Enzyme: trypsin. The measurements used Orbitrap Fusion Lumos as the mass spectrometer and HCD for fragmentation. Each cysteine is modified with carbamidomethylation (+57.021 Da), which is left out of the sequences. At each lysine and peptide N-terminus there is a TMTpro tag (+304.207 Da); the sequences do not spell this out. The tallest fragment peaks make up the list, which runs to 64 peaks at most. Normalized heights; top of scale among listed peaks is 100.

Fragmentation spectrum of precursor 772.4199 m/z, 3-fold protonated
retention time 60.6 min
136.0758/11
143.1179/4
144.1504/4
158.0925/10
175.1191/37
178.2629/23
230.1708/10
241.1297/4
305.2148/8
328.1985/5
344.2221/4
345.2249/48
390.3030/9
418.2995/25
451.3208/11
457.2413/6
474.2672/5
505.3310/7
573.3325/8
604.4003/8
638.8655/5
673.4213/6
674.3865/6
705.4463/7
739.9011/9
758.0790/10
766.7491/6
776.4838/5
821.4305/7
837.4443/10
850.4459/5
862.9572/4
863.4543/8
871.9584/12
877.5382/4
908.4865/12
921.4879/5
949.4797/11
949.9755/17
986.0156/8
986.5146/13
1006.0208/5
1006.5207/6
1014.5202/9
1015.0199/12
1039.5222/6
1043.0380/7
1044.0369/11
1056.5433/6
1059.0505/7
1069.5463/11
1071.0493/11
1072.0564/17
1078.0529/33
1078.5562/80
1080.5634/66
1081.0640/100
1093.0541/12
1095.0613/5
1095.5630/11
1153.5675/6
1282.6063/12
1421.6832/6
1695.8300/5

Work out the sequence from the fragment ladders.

The uncharged mass of the precursor at m/z 772.4199 (3+) is 2314.238 Da.

The y series is read from the C-terminus and starts from water plus a proton (19.018):
y1 175.1191: +156.1013 = R
y3 345.2249: +170.1058 = possibly A + V, or G + L/I (order not shown)
y4 474.2672: +129.0423 = E
y5 573.3325: +99.0653 = V
y6 674.3865: +101.0540 = T
y7 837.4443: +163.0578 = Y
y8 908.4865: +71.0422 = A
y9 1039.5222: +131.0357 = M
y10 1153.5675: +114.0453 = N
y11 1282.6063: +129.0388 = E
Taking the last y ion from MH+ leaves 1032.64 = residues left unassigned

b series, read from the N-terminus, beginning at a proton (1.007):
b1 418.2995: +417.2922 = L/I with the terminal +304.21
b2 505.3310: +87.0315 = S
b3 604.4003: +99.0693 = V
b4 705.4463: +101.0460 = T
b5 776.4838: +71.0375 = A
b6 877.5382: +101.0544 = T

The complement of y 1282.6063 lies 156.11 from b 877.5382: R

Sequence with mass gaps: LSVTATRENMAYTVE{170.1058}R. I and L are not distinguished.

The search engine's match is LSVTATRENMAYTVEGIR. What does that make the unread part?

170.1058 Da is GI, whose residues add up to 170.106.
Total: 2314.228 Da calculated, 2314.238 Da from the precursor.

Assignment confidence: 99%
Interpreted peaks:
- 136.08: immonium Y
- 158.09: y1-17
- 175.12: y1
- 305.21: whole tag
- 328.20: y3-17
- 345.22: y3
- 390.30: a1
- 418.30: b1
- 457.24: y4-17
- 474.27: y4
- 505.33: b2
- 573.33: y5
- 604.40: b3
- 638.87: b9^2
- 674.39: y6
- 705.45: b4
- 739.90: b11^2
- 766.75: parent-17^3
- 776.48: b5
- 821.43: b12^2
- 837.44: y7
- 862.96: b13-18^2
- 863.45: b13-17^2
- 871.96: b13^2
- 877.54: b6
- 908.49: y8
- 921.49: b14^2
- 949.48: y17^2
- 949.98: y17^2 M+1
- 986.02: b15^2
- 986.51: b15^2 M+1
- 1006.02: b16-17^2
- 1006.52: b16-17^2 M+1
- 1014.52: b16^2
- 1015.02: b16^2 M+1
- 1039.52: y9
- 1071.05: b17^2
- 1153.57: y10
- 1282.61: y11
- 1421.68: y12-17